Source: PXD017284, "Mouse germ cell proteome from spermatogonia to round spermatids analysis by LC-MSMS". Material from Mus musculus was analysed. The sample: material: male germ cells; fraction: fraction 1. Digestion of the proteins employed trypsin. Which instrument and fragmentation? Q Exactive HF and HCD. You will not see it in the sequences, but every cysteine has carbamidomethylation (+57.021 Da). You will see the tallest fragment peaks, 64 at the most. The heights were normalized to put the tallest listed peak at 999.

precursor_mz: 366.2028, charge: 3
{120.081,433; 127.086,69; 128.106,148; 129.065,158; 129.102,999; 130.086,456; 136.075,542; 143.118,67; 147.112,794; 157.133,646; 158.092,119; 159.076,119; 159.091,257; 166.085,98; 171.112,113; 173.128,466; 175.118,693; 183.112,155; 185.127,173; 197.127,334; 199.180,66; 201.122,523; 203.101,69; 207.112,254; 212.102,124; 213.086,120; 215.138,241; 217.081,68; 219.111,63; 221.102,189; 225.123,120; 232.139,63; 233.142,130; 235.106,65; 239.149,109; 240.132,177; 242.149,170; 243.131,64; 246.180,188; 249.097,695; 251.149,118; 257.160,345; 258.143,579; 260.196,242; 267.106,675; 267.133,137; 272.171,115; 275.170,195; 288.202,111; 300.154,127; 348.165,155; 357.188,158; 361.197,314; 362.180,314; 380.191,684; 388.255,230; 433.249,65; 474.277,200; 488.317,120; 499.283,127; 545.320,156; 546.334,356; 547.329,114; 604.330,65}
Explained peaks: 129.10 y1-H2O+; 130.09 y1-NH3+; 147.11 y1+; 249.10 b2-H2O+; 257.16 y2-H2O+; 258.14 y2-NH3+; 267.11 b2+; 275.17 y2+; 362.18 b3-H2O+; 380.19 b3+; 388.26 y3+; 499.28 y4-H2O+; 604.33 y5+
Likeliest peptide: EHLLSEIQK
Certainty: confident, 99%
Mods: none
Elemental formula: C48H81N13O16
Intensity explained: 38%
Bond coverage: 6 of 8
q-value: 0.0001
Neutral mass: 1095.587 Da